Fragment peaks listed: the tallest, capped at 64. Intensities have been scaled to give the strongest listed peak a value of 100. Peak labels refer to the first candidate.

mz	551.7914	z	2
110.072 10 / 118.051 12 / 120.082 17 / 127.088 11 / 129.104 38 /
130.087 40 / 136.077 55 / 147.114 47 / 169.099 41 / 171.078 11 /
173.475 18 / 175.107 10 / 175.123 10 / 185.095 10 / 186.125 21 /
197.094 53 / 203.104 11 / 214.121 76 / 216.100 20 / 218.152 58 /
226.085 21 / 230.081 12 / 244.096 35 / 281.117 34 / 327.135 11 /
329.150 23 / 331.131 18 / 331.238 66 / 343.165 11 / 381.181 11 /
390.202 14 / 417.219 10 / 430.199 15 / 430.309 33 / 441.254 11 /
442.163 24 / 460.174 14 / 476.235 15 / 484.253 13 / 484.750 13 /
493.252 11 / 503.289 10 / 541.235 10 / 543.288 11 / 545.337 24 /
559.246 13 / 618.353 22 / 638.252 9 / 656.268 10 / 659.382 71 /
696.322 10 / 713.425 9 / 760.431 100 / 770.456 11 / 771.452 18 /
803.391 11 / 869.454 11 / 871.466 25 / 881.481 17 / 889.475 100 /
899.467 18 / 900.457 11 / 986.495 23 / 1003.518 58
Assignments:
147.11 y1+
218.15 y2+
331.24 y3+
430.31 y4+
545.34 y5+
659.38 y6+
760.43 y7+
889.48 y8+
1003.52 y9+
214.12 b2+
343.17 b3+
129.10 y1-H2O+
130.09 y1-NH3+
871.47 y8-H2O+
986.50 y9-NH3+
493.25 y9-H2O++
197.09 b2-NH3+
541.24 b5-NH3+
656.27 b6-NH3+
186.13 a2+
543.29 prec-NH3++
216.10 internal TN
226.09 internal NE-H2O
230.08 internal ND
244.10 internal NE
329.15 internal NDV
331.13 internal TND
430.20 internal TNDV
460.17 internal ETND
Proposed peptide: VNETNDVLAK
Conf.: very high
Modified residues: none; Formula: C46H79N13O18; Matched intensity: 66%; Backbone bonds with an ion: 9 of 9; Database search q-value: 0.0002; Protein: Coagulation factor XIII A chain (F13A1, A0A8D0SF31); Taxon: Sus scrofa; Measured neutral mass: 1101.568 Da

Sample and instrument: The sample under study is from Sus scrofa. Sample conditions: material: small intestinal submucosa; treatment: decellularized (commercial). The enzyme used for digestion was trypsin. Acquisition instrument: Orbitrap Fusion.